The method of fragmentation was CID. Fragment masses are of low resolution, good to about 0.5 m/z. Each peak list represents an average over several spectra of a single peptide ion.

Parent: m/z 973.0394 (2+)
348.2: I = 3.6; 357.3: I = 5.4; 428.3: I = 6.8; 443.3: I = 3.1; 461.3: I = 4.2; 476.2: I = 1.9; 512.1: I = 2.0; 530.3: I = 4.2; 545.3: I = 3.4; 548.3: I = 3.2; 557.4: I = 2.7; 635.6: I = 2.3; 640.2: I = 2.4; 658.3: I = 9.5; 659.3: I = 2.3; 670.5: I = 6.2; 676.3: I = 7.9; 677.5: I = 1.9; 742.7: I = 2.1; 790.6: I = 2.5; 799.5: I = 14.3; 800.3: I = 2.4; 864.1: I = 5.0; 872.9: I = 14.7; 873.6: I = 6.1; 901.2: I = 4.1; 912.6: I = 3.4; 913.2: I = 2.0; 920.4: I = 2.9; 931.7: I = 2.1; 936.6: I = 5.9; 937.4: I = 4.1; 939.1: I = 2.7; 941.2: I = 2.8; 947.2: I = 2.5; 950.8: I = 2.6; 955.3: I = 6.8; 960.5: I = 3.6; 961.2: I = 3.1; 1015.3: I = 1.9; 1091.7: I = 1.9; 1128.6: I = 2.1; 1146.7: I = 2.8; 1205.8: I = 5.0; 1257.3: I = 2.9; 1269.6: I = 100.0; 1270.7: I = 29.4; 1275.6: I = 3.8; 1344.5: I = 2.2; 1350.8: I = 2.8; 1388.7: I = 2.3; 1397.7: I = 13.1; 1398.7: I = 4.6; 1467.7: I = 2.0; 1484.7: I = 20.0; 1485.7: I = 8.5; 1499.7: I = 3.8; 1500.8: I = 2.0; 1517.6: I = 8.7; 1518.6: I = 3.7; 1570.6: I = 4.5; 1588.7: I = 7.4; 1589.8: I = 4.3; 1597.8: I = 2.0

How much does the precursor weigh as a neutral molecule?
Using (m/z − 1.00728) × 2, the mass is 1944.064 Da.

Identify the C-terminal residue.
The residue is lysine (K).

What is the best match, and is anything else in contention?
SIFLSQPM[+15.9949]LLELEAPLK
Reliability: 99%

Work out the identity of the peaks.
m/z 1269.6: y11
m/z 1270.7: y11 iso1
m/z 1484.7: y13
m/z 872.9: y15^2
m/z 799.5: y7 or y14^2
m/z 1397.7: y12
m/z 658.3: b6-H2O
m/z 1517.6: b13
m/z 1485.7: y13 iso1
m/z 676.3: b6
m/z 1588.7: b14
m/z 428.3: y4
m/z 670.5: y6
m/z 357.3: y3
m/z 1398.7: y12 iso1
m/z 1589.8: b14 iso1
m/z 461.3: b4
m/z 530.3: b5-H2O
m/z 1275.6: b11
m/z 1499.7: b13-H2O
m/z 1518.6: b13 iso1
m/z 348.2: b3
m/z 912.6: y8
m/z 548.3: b5
m/z 443.3: b4-H2O
m/z 920.4: b8
m/z 1146.7: b10
m/z 557.4: y5
m/z 1388.7: b12
m/z 1128.6: b10-H2O
m/z 1467.7: y13-NH3
m/z 1597.8: y14

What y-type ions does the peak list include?
y3, y4, y5, y6, y8, y11, y12, y13, y14 and y15.